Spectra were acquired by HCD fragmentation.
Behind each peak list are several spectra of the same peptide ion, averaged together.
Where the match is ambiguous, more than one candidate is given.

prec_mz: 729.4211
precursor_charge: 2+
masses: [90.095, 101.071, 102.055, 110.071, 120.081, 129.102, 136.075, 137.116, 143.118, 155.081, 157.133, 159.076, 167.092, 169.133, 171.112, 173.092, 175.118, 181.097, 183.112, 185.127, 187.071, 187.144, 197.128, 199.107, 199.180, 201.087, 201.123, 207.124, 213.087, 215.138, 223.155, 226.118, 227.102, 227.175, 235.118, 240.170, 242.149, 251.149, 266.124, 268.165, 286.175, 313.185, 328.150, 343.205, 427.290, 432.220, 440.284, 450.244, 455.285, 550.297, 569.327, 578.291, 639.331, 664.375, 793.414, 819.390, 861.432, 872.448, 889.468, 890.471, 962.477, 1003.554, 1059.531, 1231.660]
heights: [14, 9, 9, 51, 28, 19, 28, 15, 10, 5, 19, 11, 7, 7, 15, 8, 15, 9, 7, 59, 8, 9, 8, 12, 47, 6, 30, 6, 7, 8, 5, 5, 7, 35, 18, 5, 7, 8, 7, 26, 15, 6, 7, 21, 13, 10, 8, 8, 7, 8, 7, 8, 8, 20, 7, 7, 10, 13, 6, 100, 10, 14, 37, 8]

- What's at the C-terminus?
  The residue is arginine (R).

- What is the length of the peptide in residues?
  12 residues long.

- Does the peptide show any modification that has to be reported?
  Modified: yes (a heavy SILAC label on R12).

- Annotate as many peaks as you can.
  185.127,y1 +R[Label:13C(6)15N(4)]
313.185,y2 +Q
450.244,y3 +H
664.375,y5 +TL
793.414,y6 +E
890.471,y7 +P
1003.554,y8 +I
1231.660,y10 +DI
227.175,b2 +IL
455.285,b4 +DI
199.180,a2
427.290,a4
328.150,internal-PET
578.291,internal-PETLH
101.071,immonium Q
102.055,immonium E
110.071,immonium H

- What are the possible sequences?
  ILDIIPETLHQR[Label:13C(6)15N(4)]
Probability correct: 0.99

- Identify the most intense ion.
  The peak at m/z 890.471 is y7: the last 7 residues (PETLHQR), charge 1+.